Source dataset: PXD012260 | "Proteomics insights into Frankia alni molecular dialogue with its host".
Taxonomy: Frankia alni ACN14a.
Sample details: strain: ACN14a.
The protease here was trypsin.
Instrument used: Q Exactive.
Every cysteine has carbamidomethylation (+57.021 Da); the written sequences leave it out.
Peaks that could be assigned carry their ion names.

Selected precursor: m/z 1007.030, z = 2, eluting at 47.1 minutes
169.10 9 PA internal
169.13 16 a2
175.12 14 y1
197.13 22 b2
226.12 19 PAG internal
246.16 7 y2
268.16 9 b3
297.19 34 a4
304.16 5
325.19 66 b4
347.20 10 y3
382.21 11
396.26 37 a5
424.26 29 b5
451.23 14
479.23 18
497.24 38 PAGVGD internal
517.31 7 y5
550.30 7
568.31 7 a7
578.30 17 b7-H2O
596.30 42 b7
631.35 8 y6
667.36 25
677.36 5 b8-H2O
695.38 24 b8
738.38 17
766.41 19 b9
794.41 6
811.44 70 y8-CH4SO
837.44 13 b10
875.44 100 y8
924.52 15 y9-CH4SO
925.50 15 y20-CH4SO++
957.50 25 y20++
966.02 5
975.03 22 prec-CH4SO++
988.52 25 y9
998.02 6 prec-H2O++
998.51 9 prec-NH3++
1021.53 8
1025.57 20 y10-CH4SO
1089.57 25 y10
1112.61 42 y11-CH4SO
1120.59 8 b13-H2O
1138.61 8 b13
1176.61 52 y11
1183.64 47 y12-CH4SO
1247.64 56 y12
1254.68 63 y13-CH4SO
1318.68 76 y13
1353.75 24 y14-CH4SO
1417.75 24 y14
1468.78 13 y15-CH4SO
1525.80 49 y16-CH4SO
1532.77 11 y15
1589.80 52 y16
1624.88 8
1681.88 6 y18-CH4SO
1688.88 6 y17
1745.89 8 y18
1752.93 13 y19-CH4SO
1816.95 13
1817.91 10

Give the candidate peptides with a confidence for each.
VPAGVGDVAASTLPM[Oxidation]NGLTAR (very high, 99%)

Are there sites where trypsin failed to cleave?
No.

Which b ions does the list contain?
b2, b3, b4, b5, b7, b8, b9, b10 and b13.

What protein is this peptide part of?
Zinc-binding oxidoreductase (FRAAL1683, Q0RQ40), residues 113 to 133.

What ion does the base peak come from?
m/z 875.44 is identified as y8, representing the last 8 residues (PMNGLTAR), charge 1+.